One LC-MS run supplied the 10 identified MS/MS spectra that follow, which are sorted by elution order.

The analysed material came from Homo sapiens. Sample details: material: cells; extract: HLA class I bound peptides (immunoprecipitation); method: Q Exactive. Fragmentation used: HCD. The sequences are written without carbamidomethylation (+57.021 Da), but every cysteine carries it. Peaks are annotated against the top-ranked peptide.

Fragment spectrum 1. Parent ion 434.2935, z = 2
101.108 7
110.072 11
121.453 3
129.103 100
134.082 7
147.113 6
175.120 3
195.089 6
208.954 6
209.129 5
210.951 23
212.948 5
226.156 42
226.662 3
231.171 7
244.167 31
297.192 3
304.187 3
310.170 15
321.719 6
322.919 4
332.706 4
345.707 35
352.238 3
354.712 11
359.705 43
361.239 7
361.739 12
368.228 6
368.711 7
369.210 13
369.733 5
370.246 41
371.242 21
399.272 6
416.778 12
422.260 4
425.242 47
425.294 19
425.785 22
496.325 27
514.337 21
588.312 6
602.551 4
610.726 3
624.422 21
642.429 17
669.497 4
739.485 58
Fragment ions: 147.11 y1, 244.17 y2, 514.34 y5, 642.43 y6, 321.72 y6^2, 739.49 y7, 370.25 y7^2, 226.16 b2, 425.29 b4, 496.33 b5, 624.42 b6, 361.24 b7^2, 129.10 y1-18, 209.13 b2-17, 352.24 b7-18^2, 101.11 a1, 425.79 parent-17^2, 297.19 int PKA, 368.23 int PKAA, 399.27 int KAAK
ID: KPKAAKPK (prob. 0.99)

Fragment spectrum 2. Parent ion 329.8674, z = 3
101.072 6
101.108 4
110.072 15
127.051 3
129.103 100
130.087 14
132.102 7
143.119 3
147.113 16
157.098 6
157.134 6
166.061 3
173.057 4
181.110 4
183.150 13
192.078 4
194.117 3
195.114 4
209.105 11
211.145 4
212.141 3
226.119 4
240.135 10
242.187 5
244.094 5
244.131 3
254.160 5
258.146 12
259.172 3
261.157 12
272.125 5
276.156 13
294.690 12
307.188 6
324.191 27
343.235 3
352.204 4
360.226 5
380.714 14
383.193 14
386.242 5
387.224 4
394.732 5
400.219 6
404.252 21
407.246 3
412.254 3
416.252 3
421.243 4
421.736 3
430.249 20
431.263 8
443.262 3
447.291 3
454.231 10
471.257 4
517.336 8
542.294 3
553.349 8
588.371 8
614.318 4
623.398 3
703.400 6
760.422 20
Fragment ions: 147.11 y1, 276.16 y2, 404.25 y3, 517.34 y4, 259.17 y4^2, 588.37 y5, 294.69 y5^2, 703.40 y6, 352.20 y6^2, 760.42 y7, 380.71 y7^2, 430.25 y8^2, 400.22 b4, 471.26 b5, 421.24 b8^2, 129.10 y1-18, 130.09 y1-17, 258.15 y2-18, 386.24 y3-18, 387.22 y3-17, 194.12 y3-17^2, 421.74 y8-17^2, 211.15 b2-17, 383.19 b4-17, 454.23 b5-17, 101.11 a1, 443.26 a5, 324.19 parent-17^3, 157.10 int VG, 173.06 int GD, 242.19 int LK, 244.09 int GDA, 272.13 int VGD
ID: KVGDALKEK (prob. 0.99)

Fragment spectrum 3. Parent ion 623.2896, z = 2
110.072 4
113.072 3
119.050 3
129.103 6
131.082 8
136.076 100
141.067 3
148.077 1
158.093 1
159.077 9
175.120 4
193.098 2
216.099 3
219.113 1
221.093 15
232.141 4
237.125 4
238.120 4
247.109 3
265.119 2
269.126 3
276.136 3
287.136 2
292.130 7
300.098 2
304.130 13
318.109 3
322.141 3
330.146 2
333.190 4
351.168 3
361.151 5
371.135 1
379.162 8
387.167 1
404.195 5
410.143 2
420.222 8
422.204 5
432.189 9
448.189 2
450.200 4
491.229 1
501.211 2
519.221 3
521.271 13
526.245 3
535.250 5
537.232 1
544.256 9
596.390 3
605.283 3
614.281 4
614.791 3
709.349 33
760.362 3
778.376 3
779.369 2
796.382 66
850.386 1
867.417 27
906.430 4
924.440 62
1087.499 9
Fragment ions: 175.12 y1, 232.14 y2, 333.19 y3, 420.22 y4, 521.27 y5, 709.35 y7, 796.38 y8, 867.42 y9, 924.44 y10, 1087.50 y11, 544.26 y11^2, 159.08 b2, 322.14 b3, 379.16 b4, 450.20 b5, 537.23 b6, 158.09 y1-17, 778.38 y8-18, 850.39 y9-17, 906.43 y10-18, 535.25 y11-18^2, 141.07 b2-18, 304.13 b3-18, 361.15 b4-18, 432.19 b5-18, 519.22 b6-18, 131.08 a2, 351.17 a4, 422.20 a5, 614.28 parent-18^2, 193.10 int YG-28, 216.10 int GAS, 221.09 int YG, 237.13 int TY-28, 247.11 int TY-18, 265.12 int TY, 292.13 int YGA, 136.08 Y immonium
ID: GTYGASSTTSTGR (prob. 0.99)

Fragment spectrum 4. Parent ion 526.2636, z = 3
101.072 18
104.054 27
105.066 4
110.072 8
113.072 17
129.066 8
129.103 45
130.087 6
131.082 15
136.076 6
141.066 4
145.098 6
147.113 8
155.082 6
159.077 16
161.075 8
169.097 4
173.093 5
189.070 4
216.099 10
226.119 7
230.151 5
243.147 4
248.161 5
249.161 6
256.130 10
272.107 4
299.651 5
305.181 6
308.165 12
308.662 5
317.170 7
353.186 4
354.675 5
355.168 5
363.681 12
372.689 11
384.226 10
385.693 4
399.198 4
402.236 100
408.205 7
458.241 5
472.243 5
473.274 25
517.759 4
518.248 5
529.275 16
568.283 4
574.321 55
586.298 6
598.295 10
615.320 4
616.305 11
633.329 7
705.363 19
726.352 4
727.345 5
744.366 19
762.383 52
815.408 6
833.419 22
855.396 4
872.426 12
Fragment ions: 147.11 y1, 248.16 y2, 305.18 y3, 402.24 y4, 473.27 y5, 574.32 y6, 705.36 y7, 353.19 y7^2, 762.38 y8, 833.42 y9, 159.08 b2, 458.24 b5, 529.28 b6, 616.31 b7, 744.37 b8, 372.69 b8^2, 815.41 b9, 408.21 b9^2, 872.43 b10, 129.10 y1-18, 130.09 y1-17, 230.15 y2-18, 384.23 y4-18, 472.24 y10-18^2, 141.07 b2-18, 598.30 b7-18, 299.65 b7-18^2, 726.35 b8-18, 727.35 b8-17, 363.68 b8-18^2, 399.20 b9-18^2, 855.40 b10-17, 131.08 a2, 129.07 int GA, 145.10 int TA-28, 155.08 int PG, 161.08 int GM-28, 169.10 int AP, 173.09 int TA, 189.07 int GM, 216.10 int TN, 226.12 int APG, 243.15 int NK, 256.13 int PGT, 101.07 Q immonium, 104.05 M immonium
ID: GTNKGASQAGMTAPGTK (prob. 0.99)

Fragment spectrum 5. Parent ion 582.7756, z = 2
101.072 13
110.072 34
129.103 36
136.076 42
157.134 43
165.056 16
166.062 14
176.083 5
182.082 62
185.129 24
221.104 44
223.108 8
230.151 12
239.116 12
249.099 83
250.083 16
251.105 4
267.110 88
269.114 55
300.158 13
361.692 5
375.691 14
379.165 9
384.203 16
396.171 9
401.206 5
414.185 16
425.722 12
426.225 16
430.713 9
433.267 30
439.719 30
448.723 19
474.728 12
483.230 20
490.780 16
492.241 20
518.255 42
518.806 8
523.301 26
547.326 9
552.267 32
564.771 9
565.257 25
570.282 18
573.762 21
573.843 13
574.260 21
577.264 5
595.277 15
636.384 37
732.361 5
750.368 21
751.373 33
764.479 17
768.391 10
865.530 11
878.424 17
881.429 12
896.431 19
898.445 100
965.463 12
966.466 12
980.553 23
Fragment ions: 182.08 y1, 269.11 y2, 595.28 y5, 751.37 y6, 898.45 y7, 518.26 y8^2, 267.11 b2, 414.19 b3, 570.28 b4, 768.39 b6, 896.43 b7, 448.72 b7^2, 492.24 b8^2, 251.11 y2-18, 379.17 y3-18, 577.26 y5-18, 881.43 y7-17, 249.10 b2-18, 396.17 b3-18, 552.27 b4-18, 750.37 b6-18, 375.69 b6-18^2, 878.42 b7-18, 439.72 b7-18^2, 965.46 b8-18, 483.23 b8-18^2, 239.12 a2, 574.26 parent-17^2, 101.07 Q immonium, 110.07 H immonium, 136.08 Y immonium, 966.47 b8-18 M+1
ID: EHFRPTQSY (prob. 0.99)
Likely interfering peptide: ALDTKIGRYK, charge 2, m/z 582.84; its peaks: 185.13 b2, 300.16 b3, 401.21 b4, 523.30 y4, 636.38 y5, 764.48 y6, 865.53 y7, 980.55 y8

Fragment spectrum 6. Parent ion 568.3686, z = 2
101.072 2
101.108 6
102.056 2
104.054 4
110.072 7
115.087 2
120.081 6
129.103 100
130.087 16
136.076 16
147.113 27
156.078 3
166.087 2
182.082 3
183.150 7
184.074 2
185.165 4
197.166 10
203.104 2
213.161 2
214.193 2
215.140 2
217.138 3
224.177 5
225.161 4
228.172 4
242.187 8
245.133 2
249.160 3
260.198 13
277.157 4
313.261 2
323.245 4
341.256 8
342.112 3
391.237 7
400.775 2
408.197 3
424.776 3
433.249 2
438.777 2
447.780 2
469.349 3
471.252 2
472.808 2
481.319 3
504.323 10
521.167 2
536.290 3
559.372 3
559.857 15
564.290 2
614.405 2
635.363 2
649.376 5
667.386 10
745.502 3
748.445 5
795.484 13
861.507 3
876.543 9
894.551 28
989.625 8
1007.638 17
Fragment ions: 147.11 y1, 260.20 y2, 391.24 y3, 504.32 y4, 667.39 y5, 795.48 y6, 894.55 y7, 447.78 y7^2, 1007.64 y8, 242.19 b2, 341.26 b3, 469.35 b4, 745.50 b6, 876.54 b7, 438.78 b7^2, 989.63 b8, 129.10 y1-18, 130.09 y1-17, 224.18 b2-18, 225.16 b2-17, 323.25 b3-18, 614.41 b5-18, 101.11 a1, 214.19 a2, 313.26 a3, 559.86 parent-17^2, 185.17 int LV-28, 213.16 int LV, 217.14 int LM-28, 228.17 int VK, 245.13 int LM, 249.16 int YL-28, 277.16 int YL, 408.20 int YLM, 536.29 int KYLM, 104.05 M immonium, 136.08 Y immonium
ID: KLVKYLMLK (prob. 0.95)

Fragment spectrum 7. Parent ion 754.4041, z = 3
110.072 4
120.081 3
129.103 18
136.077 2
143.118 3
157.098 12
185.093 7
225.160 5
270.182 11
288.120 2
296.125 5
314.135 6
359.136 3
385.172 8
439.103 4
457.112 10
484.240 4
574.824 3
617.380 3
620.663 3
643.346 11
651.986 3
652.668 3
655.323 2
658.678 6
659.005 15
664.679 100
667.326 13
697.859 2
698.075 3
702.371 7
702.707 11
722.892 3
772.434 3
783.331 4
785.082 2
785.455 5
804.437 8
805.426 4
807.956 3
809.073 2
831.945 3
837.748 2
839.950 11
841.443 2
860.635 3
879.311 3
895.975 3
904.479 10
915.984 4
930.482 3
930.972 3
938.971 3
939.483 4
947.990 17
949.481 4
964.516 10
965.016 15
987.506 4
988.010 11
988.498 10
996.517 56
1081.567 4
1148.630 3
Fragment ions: 617.38 y5, 1148.63 y10, 574.82 y10^2, 804.44 y14^2, 839.95 y15^2, 904.48 y16^2, 947.99 y17^2, 996.52 y18^2, 664.68 y18^3, 702.37 y19^3, 1081.57 y20^2, 157.10 b2, 270.18 b3, 772.43 y14-64^2, 807.96 y15-64^2, 938.97 y17-18^2, 939.48 y17-17^2, 964.52 y18-64^2, 987.51 y18-18^2, 988.01 y18-17^2, 129.10 a2, 288.12 int SEA, 296.13 int PSE-18, 314.14 int PSE, 385.17 int PSEA, 484.24 int PSEAV, 702.71 y19^3 M+1, 965.02 y18-64^2 M+1
ID: VGLPSEAVNM[Oxidation]VSSQTKTVRKN (prob. 0.90)

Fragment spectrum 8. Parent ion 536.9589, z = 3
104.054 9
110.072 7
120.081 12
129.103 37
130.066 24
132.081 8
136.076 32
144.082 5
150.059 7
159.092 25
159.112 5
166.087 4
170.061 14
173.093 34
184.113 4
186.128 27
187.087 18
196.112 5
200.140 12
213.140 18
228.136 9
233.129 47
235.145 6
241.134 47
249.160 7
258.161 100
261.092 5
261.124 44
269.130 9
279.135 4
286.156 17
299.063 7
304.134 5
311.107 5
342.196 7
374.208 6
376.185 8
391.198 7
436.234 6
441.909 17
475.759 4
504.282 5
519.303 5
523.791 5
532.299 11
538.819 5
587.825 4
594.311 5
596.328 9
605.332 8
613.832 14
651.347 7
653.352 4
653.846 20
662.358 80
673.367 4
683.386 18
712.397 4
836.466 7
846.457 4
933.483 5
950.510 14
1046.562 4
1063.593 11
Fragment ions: 376.19 y3, 504.28 y4, 651.35 y5, 836.47 y7, 950.51 y8, 475.76 y8^2, 1063.59 y9, 532.30 y9^2, 613.83 y10^2, 662.36 y11^2, 441.91 y11^3, 286.16 b2, 933.48 y8-17, 1046.56 y9-17, 523.79 y9-17^2, 653.35 y11-18^2, 653.85 y11-17^2, 258.16 a2, 200.14 int IN-28, 228.14 int IN, 233.13 int PY-28, 261.12 int PY, 374.21 int PYI, 391.20 int YIN, 673.37 int PYINGK, 120.08 F immonium, 136.08 Y immonium, 159.09 W immonium
ID: WVPYINGKFKKDN (prob. 0.99)

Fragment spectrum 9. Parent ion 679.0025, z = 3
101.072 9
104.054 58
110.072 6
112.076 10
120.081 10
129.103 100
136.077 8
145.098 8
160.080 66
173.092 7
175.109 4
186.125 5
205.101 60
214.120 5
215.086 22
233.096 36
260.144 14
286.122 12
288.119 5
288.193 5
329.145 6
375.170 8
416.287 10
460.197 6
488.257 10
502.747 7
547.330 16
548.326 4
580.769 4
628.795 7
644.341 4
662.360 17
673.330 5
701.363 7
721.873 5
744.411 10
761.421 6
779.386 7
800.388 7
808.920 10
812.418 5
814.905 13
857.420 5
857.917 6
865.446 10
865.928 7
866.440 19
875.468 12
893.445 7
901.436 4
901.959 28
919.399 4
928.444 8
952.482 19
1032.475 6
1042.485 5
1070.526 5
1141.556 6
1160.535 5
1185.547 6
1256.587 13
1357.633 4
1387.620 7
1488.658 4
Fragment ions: 175.11 y2, 288.19 y3, 416.29 y4, 547.33 y5, 662.36 y6, 761.42 y7, 875.47 y8, 744.41 y13^2, 808.92 y14^2, 866.44 y15^2, 901.96 y16^2, 952.48 y17^2, 233.10 b2, 919.40 b8, 460.20 b8^2, 1032.48 b9, 1160.54 b10, 580.77 b10^2, 1488.66 b13, 644.34 y6-18, 857.42 y15-18^2, 857.92 y15-17^2, 893.45 y16-17^2, 215.09 b2-18, 286.12 b3-18, 1256.59 b11-18, 628.80 b11-18^2, 205.10 a2, 673.33 parent-17^3, 145.10 int TA-28, 173.09 int TA, 186.13 int NV-28, 214.12 int NV, 260.14 int MK, 288.12 int TAD, 329.15 int NVD, 375.17 int DMK, 488.26 int DMKI, 101.07 Q immonium, 104.05 M immonium
ID: MTADETRNLQNVDMKIGV (prob. 0.99)

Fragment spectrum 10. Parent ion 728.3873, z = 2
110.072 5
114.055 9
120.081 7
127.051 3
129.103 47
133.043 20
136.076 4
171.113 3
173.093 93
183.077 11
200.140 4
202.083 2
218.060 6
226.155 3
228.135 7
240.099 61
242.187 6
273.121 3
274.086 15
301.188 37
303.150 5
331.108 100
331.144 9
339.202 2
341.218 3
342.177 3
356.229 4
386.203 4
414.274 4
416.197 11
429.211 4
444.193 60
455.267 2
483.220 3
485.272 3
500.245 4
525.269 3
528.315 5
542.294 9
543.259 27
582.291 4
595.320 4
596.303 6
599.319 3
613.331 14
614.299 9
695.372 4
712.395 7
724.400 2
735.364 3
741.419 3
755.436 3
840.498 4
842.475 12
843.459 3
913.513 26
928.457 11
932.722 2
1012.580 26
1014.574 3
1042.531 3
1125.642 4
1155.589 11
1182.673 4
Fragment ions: 173.09 y2, 301.19 y3, 414.27 y4, 528.32 y5, 755.44 y7, 842.48 y8, 913.51 y9, 1012.58 y10, 114.06 b1, 274.09 b2, 331.11 b3, 444.19 b4, 543.26 b5, 614.30 b6, 928.46 b9, 1155.59 b11, 416.20 a4, 171.11 int GL, 200.14 int NL-28, 202.08 int SN, 218.06 int CG, 226.16 int KP, 228.14 int NL, 242.19 int LK, 273.12 int ASN, 331.14 int CGL, 341.22 int LNL, 342.18 int NLN, 356.23 int NLK, 386.20 int ASNL, 429.21 int SNLN, 133.04 C(cam) immonium
ID: [Acetyl]-ACGLVASNLNLKPG (prob. 0.99)